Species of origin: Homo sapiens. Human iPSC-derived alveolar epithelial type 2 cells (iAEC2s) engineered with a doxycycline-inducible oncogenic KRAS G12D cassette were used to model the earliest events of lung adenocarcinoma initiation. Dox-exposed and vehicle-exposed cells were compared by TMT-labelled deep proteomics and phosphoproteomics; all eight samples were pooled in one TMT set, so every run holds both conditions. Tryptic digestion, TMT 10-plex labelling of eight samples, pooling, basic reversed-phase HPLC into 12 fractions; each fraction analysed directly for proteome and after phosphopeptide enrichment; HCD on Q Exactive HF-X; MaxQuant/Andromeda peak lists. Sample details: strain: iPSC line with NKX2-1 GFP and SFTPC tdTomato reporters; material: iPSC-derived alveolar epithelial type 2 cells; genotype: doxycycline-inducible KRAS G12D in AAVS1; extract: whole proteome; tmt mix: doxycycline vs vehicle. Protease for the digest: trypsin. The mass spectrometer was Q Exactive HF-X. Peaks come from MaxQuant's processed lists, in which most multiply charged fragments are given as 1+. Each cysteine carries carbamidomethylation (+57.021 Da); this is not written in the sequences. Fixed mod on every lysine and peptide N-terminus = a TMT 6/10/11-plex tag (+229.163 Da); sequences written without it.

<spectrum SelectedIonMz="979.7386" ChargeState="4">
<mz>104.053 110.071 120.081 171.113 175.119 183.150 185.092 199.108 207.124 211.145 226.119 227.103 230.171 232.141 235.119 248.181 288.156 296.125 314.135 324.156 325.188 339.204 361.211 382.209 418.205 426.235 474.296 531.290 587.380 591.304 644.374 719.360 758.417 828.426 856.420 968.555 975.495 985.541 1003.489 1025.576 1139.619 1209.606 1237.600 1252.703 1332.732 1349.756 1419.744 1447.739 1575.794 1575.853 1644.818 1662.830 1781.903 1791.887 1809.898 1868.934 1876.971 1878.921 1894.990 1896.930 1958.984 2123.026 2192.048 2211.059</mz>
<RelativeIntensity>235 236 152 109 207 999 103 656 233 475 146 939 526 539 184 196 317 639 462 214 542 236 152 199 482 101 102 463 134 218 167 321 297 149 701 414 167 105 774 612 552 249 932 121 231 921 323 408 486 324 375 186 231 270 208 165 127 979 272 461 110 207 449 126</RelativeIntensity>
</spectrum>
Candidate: MTEQHFPHPIQSFSPESMPEPLNGPINILGEGR, near certain
Modifications: only the fixed ones | Theoretical neutral mass: 3914.9287 Da | Matched intensity: 93% | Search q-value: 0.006 | Precursor neutral mass: 3914.925 Da | Stretches of unproven order: T2-E3, P7-H8, P9-I10, P15-E16, S17-M18, P19-E20, P25-I26, G30-E31
Labelled peaks:
| m/z | ion |
|---|---|
| 104.053 | imm(M) |
| 110.071 | imm(H) |
| 120.081 | imm(F) |
| 171.113 | int(LG) |
| 175.119 | y1 |
| 183.150 | int(PI-28) |
| 185.092 | int(SP) |
| 199.108 | int(PE-28) |
| 207.124 | int(PH-28) |
| 211.145 | int(PI) |
| 227.103 | int(PE) |
| 230.171 | tag ion |
| 232.141 | y2 |
| 235.119 | int(PH) |
| 296.125 | int(SPE-18) |
| 314.135 | int(SPE) |
| 324.156 | int(PEP) |
| 325.188 | int(PLN) |
| 339.204 | int(PIQ) |
| 361.211 | b1 |
| 382.209 | int(PLNG) |
| 418.205 | y4 |
| 426.235 | int(PIQS) |
| 531.290 | y5 |
| 591.304 | b3 |
| 644.374 | y6 |
| 719.360 | b4 |
| 758.417 | y7 |
| 828.426 | a5 |
| 856.420 | b5 |
| 968.555 | y9 |
| 975.495 | a6 |
| 1003.489 | b6 |
| 1025.576 | y10 |
| 1139.619 | y11 |
| 1209.606 | a8 |
| 1237.600 | b8 |
| 1252.703 | y12 |
| 1332.732 | y13-17 |
| 1349.756 | y13 |
| 1419.744 | a10 |
| 1447.739 | b10 |
| 1575.794 | b11 |
| 1575.853 | y15 |
| 1644.818 | b12-18 |
| 1662.830 | b12 |
| 1781.903 | a13 |
| 1791.887 | b13-18 |
| 1809.898 | b13 |
| 1868.934 | a14 |
| 1878.921 | b14-18 |
| 1896.930 | b14 |
| 2123.026 | b16 |
| 2192.048 | b17-18 |